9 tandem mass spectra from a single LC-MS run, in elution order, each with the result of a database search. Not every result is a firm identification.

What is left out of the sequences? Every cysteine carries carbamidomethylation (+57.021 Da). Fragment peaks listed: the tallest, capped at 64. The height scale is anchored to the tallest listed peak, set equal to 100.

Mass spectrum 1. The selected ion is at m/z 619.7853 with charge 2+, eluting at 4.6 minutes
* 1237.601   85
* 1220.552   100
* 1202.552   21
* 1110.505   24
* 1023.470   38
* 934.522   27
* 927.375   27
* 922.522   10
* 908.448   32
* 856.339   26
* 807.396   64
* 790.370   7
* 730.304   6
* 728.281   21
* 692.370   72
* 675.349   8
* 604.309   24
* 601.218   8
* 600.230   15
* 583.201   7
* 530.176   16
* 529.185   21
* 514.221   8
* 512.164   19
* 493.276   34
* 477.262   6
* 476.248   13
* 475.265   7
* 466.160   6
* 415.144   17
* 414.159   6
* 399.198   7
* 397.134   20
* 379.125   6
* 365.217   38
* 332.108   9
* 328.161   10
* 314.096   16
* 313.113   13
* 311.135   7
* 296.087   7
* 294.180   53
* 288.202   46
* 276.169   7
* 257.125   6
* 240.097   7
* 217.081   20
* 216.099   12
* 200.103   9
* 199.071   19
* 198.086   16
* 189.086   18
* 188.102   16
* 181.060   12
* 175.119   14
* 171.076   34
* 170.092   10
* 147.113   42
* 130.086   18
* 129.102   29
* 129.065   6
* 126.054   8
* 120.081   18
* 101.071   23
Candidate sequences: no confident match

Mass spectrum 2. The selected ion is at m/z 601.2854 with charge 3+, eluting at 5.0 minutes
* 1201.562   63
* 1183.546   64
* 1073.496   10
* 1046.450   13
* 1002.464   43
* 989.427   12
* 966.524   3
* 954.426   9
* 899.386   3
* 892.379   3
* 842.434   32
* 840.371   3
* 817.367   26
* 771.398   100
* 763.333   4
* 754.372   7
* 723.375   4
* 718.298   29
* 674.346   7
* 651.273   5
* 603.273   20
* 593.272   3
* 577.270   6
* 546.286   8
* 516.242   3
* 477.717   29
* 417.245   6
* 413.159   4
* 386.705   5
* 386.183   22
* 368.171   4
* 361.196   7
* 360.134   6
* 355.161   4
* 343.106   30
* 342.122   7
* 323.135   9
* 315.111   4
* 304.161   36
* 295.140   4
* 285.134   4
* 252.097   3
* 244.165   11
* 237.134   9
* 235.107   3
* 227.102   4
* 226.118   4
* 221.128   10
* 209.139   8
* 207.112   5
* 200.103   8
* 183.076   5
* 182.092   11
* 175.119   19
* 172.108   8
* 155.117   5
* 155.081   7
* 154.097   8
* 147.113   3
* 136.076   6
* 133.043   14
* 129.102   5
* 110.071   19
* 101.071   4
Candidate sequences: not identified
Several fragments fit a peptide of similar m/z: QACAPQELER, charge 2, m/z 601.29; its peaks: y1 175.119, b2 200.103, y2 304.161, b3 360.134, y3 417.245, y4 546.286, y5 674.346, y6 771.398, y7 842.434, y8 1002.464

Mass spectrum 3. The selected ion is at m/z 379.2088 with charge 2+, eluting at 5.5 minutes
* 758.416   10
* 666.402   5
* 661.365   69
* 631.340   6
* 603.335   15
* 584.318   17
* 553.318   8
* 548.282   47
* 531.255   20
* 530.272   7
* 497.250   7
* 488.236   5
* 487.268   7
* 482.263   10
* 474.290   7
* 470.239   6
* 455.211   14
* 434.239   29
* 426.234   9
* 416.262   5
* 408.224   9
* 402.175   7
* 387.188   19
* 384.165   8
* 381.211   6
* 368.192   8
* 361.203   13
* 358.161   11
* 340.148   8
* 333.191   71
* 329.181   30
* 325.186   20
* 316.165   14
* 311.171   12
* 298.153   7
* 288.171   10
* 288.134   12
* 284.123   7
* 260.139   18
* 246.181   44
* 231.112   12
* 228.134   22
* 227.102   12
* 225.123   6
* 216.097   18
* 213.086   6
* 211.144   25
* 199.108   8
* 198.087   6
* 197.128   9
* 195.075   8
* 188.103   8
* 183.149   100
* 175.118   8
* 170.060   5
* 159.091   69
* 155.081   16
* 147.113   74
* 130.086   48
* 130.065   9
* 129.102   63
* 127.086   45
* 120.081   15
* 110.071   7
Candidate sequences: {"GPEIDVK": "tentative, 40%", "GPELDVK": "tentative, 40%"}
Mass alone cannot separate the I and L versions.
Fragment ions for the leading candidate:
147.113 → y1
246.181 → y2
361.203 → y3
474.290 → y4
603.335 → y5
155.081 → b2
284.123 → b3
129.102 → y1-18
130.086 → y1-17
127.086 → a2
340.148 → int EID-18
358.161 → int EID
455.211 → int PEID

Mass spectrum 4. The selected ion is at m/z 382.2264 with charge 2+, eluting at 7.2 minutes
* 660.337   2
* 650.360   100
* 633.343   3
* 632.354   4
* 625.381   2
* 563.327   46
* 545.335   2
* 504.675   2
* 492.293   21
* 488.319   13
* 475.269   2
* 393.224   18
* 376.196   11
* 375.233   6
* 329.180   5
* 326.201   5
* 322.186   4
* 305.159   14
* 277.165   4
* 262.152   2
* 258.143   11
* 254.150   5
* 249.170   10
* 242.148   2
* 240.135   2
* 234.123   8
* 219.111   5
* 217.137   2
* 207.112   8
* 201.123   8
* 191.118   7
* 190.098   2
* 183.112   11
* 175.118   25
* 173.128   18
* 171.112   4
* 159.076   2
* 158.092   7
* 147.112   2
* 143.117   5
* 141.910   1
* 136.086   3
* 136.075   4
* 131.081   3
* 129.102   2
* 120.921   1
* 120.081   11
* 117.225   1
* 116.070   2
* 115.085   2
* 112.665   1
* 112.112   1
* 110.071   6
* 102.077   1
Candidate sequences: {"ISAVAFR": "firm, 98%"}
Fragment ions:
175.118 → y1
322.186 → y2
393.224 → y3
492.293 → y4
563.327 → y5
650.360 → y6
201.123 → b2
158.092 → y1-17
305.159 → y2-17
376.196 → y3-17
475.269 → y4-17
632.354 → y6-18
183.112 → b2-18
254.150 → b3-18
173.128 → a2
131.081 → int SA-28
143.117 → int AV-28
159.076 → int SA
171.112 → int AV
191.118 → int AF-28
219.111 → int AF
240.135 → int SAV-18
242.148 → int AVA
258.143 → int SAV
329.180 → int SAVA
120.081 → imm(F)

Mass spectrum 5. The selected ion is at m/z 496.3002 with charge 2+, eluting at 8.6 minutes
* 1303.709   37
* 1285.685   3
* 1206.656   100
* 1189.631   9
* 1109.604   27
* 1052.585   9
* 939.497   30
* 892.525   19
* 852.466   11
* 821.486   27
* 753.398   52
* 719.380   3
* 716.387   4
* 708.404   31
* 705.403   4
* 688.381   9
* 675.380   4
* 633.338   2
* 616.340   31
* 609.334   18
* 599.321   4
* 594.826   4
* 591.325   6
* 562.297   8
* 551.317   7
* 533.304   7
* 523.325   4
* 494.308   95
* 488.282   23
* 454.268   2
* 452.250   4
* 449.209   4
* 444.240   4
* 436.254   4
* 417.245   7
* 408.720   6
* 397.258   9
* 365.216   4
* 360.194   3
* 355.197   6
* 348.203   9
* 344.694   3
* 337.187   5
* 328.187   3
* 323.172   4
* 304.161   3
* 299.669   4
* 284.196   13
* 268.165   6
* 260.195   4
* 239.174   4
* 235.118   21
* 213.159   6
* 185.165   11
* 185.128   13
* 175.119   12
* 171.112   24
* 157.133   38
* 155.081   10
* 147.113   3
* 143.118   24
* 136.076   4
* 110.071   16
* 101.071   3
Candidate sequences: {"VALVNGKYK": "fair, 75%"}
Fragment ions:
147.113 → y1
609.334 → y5
708.404 → y6
821.486 → y7
892.525 → y8
171.112 → b2
284.196 → b3
143.118 → a2
136.076 → imm(Y)

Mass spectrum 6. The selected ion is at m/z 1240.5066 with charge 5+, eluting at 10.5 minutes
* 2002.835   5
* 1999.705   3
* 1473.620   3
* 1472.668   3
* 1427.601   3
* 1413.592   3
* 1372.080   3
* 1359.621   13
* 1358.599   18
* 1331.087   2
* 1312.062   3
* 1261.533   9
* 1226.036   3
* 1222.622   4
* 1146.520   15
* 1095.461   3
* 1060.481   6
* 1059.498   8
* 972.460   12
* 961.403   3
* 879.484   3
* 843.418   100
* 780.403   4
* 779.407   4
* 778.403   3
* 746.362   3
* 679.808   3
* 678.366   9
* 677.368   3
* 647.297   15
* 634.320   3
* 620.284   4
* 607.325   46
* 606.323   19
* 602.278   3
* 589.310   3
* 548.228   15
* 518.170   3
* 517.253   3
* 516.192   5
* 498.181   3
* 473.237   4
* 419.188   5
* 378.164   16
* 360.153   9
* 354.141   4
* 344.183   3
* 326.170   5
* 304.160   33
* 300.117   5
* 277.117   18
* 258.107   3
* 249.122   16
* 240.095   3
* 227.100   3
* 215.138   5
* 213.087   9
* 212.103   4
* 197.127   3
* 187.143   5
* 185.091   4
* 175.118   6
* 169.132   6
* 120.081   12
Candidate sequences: unidentified

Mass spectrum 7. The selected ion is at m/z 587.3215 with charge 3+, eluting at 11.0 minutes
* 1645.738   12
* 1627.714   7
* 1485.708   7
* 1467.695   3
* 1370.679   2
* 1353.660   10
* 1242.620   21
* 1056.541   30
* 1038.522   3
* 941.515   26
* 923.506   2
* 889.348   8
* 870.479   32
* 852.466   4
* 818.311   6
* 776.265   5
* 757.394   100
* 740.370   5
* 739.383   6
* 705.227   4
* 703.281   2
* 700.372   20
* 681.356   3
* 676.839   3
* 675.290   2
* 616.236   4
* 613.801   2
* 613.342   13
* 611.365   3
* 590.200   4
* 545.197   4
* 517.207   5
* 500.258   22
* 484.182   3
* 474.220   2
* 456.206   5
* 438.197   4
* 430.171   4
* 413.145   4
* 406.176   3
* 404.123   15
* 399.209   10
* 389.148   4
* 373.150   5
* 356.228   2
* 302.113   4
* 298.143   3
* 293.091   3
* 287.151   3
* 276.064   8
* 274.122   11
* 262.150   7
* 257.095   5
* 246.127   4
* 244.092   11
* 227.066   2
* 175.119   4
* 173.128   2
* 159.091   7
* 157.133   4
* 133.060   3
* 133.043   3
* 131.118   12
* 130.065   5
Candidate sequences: no confident match

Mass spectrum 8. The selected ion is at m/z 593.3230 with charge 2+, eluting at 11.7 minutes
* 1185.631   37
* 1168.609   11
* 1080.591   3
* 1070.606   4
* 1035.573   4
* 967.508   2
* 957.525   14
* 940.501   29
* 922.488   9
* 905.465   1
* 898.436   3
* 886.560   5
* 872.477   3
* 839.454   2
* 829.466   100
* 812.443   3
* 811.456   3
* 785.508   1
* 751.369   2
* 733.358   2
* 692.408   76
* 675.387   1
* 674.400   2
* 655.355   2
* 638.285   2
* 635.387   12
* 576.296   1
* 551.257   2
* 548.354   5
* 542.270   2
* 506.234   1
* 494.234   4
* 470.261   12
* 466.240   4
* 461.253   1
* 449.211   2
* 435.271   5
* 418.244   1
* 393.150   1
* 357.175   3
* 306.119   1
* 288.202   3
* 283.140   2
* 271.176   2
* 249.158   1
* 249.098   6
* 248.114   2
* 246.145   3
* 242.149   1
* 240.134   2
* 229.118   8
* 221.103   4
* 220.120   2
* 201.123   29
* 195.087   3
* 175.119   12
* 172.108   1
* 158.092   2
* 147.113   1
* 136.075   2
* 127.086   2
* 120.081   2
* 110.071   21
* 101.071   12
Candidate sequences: {"NLEEKHFLR": "tentative, 60%"}
Fragment ions:
175.119 → y1
288.202 → y2
435.271 → y3
829.466 → y6
357.175 → b3
751.369 → b6
898.436 → b7
158.092 → y1-17
271.176 → y2-17
418.244 → y3-17
811.456 → y6-18
812.443 → y6-17
940.501 → y7-18
733.358 → b6-18
1185.631 → precursor
542.270 → int EKHF
110.071 → imm(H)
120.081 → imm(F)

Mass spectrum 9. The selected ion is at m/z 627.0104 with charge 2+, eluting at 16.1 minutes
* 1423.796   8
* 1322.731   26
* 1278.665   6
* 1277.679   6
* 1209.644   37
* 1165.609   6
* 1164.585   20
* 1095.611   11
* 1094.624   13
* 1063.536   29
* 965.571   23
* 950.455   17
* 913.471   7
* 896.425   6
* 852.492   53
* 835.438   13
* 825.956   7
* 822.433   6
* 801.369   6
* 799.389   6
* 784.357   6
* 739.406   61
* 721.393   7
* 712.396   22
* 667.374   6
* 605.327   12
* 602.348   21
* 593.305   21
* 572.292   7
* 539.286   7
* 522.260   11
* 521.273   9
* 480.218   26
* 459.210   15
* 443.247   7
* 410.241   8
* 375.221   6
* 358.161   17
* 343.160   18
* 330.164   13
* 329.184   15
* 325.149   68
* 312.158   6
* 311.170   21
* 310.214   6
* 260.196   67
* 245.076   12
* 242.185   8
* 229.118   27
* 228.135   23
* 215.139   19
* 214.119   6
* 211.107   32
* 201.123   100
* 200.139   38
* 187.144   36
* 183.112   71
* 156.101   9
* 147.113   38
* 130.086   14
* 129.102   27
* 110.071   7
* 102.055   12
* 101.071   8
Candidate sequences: not identified

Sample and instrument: Digest: trypsin. The instrument in this experiment was Orbitrap Fusion Lumos.